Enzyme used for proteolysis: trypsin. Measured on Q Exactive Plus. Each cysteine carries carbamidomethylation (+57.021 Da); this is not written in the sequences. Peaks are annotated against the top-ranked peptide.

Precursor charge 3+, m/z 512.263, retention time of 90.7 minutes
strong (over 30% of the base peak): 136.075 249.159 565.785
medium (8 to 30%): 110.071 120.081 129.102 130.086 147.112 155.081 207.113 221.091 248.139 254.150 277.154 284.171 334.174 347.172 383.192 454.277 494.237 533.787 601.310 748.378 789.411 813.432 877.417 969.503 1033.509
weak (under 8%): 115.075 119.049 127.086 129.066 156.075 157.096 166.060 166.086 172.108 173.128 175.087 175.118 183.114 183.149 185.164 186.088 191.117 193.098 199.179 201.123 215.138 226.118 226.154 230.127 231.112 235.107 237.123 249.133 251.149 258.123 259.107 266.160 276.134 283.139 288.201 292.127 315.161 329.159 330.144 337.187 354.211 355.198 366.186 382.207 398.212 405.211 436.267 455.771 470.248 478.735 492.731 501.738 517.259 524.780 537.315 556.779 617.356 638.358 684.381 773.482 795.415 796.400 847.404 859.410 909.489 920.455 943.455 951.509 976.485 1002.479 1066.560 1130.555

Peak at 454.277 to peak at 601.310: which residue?
For a gap of 147.033, the match is methionine (M) with oxidation, with residue mass 147.035.

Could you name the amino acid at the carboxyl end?
Residue: lysine (K).

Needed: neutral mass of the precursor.
That works out to 1533.767 Da: (m/z − 1.00728) × 3.

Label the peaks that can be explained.
| m/z | ion |
|---|---|
| 147.112 | y(1) |
| 284.171 | y(2) |
| 454.277 | y(4) |
| 601.310 | y(5) |
| 748.378 | y(6) |
| 877.417 | y(7) |
| 976.485 | y(8) |
| 1033.509 | y(9) |
| 517.259 | y(9)^2 |
| 1130.555 | y(10) |
| 565.785 | y(10)^2 |
| 277.154 | b(2) |
| 334.174 | b(3) |
| 405.211 | b(4) |
| 129.102 | y(1)-H2O |
| 130.086 | y(1)-NH3 |
| 266.160 | y(2)-H2O |
| 436.267 | y(4)-H2O |
| 537.315 | y(5)-CH4SO |
| 684.381 | y(6)-CH4SO |
| 859.410 | y(7)-H2O |
| 1066.560 | y(10)-CH4SO |
| 533.787 | y(10)-CH4SO^2 |
| 556.779 | y(10)-H2O^2 |
| 249.159 | a(2) |
| 127.086 | internal PG-CO |
| 129.066 | internal GA |
| 155.081 | internal PG |
| 157.096 | internal GV |
| 193.098 | internal YG-CO |
| 221.091 | internal YG |
| 226.118 | internal GAP |
| 251.149 | internal LH |
| 254.150 | internal PGV |
| 283.139 | internal GAPG |
| 292.127 | internal YGA |
| 383.192 | internal PGVE |
| 110.071 | H immonium |
| 120.081 | F immonium |
| 136.075 | Y immonium |

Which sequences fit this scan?
LYGAPGVEFM(ox)GLHK - high, 99%